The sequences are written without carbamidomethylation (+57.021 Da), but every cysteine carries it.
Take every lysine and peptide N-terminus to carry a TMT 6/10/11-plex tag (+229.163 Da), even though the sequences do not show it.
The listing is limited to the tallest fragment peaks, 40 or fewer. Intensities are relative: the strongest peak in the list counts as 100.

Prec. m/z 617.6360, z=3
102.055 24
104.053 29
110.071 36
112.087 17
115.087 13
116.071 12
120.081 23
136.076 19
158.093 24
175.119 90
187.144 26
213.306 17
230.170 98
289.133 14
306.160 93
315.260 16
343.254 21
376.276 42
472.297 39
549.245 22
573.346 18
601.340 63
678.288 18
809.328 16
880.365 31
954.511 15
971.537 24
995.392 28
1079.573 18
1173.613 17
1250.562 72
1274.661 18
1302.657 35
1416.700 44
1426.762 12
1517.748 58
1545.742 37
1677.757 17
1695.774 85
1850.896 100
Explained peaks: prec = 1850.896; tag ion = 230.170; y2 = 306.160; y1 = 175.119; y10 = 1250.562; b3 = 601.340; a11 = 1517.748; b10 = 1416.700; b2 = 472.297; b11 = 1545.742; b9 = 1302.657; y7 = 880.365; M immonium = 104.053; y8 = 995.392; y1-NH3 = 158.093; b6 = 971.537; E immonium = 102.055; y4 = 549.245; b1 = 343.254; a3 = 573.346; a9 = 1274.661; y5 = 678.288; b8 = 1173.613; R-NH3 immonium = 112.087; y6 = 809.328; a1 = 315.260; b6-NH3 = 954.511; y2-NH3 = 289.133
Best match: IEEVRDAMENEMR [confident]
Modifications: only the fixed ones | Chemical formula: C72[13C]4H128N21[15N]O27S2 | Theoretical neutral mass: 1849.8865 Da | Precursor error: -0.2 ppm | Matched intensity: 77% | Cleavages seen: 11 of 12 | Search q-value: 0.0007 | Order taken from the database: V4-R5

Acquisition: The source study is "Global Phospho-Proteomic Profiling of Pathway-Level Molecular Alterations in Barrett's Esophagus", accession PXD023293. This one is from Homo sapiens. Sample details: material: esophageal biopsy; multiplexed: Barrett's esophagus, paired adjacent normal and non-Barrett's control biopsies. The enzyme used for digestion was trypsin. Source instrument: Q Exactive HF-X. The peak lists were processed by MaxQuant, which moves fragments of known charge to their 1+ m/z.